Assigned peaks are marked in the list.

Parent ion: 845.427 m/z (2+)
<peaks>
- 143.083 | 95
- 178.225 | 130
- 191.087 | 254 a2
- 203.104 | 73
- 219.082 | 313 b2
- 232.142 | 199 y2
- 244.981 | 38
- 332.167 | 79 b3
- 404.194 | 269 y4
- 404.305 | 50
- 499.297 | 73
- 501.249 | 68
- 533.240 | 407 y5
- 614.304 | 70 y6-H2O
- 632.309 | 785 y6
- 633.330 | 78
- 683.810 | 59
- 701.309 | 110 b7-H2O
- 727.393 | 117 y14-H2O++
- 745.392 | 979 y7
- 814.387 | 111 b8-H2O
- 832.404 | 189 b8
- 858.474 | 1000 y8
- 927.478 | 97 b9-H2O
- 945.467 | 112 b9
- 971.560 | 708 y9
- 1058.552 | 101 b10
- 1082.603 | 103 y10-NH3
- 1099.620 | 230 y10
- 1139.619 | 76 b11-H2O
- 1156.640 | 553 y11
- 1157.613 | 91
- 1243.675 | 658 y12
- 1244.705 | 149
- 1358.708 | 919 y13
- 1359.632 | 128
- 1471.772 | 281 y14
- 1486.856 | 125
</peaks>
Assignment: SMLDSGQLLIVEGDGR
Assignment confidence: 0.99
PTMs: none
Calculated mass: 1688.8403 Da
Matched intensity: 88%
Cleavages seen: 12 of 15
Source protein: Protein-L-isoaspartate(D-aspartate) O-methyltransferase (Pcmt, Q27869)
Location: 134-149
Organism: Drosophila melanogaster

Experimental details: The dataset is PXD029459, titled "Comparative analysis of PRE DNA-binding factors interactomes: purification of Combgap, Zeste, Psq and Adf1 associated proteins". Organism: Drosophila melanogaster. Affinity purification coupled to mass spectrometry was used to identify proteins associated with four Polycomb Response Element DNA-binding factors (Combgap, Psq, Zeste and Adf1) in Drosophila. Nuclear extracts from S2 cells were immunoprecipitated with polyclonal antibodies against each factor or with non-immune rabbit IgG as a control, each in triplicate. The sample: strain: S2 cells; material: nuclear extract; extract: immunoprecipitation eluate. The sample was digested using trypsin. Acquired on Orbitrap Fusion Lumos.